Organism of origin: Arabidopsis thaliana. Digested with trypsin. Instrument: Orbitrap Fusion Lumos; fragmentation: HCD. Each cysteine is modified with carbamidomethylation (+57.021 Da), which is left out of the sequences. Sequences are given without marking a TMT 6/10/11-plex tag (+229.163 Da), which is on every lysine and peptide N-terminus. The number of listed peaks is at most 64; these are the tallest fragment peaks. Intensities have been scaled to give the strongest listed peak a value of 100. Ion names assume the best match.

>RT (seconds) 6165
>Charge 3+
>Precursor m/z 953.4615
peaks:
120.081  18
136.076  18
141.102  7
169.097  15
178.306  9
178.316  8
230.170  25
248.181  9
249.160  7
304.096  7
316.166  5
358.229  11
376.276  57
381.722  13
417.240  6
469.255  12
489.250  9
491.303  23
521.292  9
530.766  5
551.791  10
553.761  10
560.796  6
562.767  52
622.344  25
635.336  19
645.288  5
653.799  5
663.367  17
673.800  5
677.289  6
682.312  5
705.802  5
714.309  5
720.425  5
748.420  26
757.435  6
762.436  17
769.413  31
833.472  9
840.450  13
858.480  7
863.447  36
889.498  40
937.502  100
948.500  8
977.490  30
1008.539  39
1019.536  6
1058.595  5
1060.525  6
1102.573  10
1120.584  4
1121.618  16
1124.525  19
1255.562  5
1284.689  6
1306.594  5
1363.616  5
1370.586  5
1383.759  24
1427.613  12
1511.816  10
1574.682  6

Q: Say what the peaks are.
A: 376.28 is y1 | 491.30 is y2 | 622.34 is y3 | 769.41 is y4 | 840.45 is y5 | 937.50 is y6 | 469.26 is y6^2 | 1008.54 is y7 | 1121.62 is y8 | 1284.69 is y9 | 358.23 is b1 | 521.29 is b2 | 635.34 is b3 | 748.42 is b4 | 863.45 is b5 | 977.49 is b6 | 1124.53 is b7 | 1255.56 is b8 | 1370.59 is b9 | 1427.61 is b10 | 1574.68 is b11 | 1060.53 is b7-CH4SO | 1306.59 is b9-CH4SO | 1363.62 is b10-CH4SO | 720.43 is a4 | 141.10 is internal AP-CO | 169.10 is internal AP | 304.10 is internal MDG | 316.17 is internal PAF | 120.08 is imm F | 136.08 is imm Y | 230.17 is whole tag

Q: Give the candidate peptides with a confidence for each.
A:
  QYNLDNM(ox)MDGFYIAPAFMDK | near certain

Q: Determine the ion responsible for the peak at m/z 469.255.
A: The peak at m/z 469.255 is assigned to y6^2, which represents the last 6 residues (PAFMDK), charge 2+.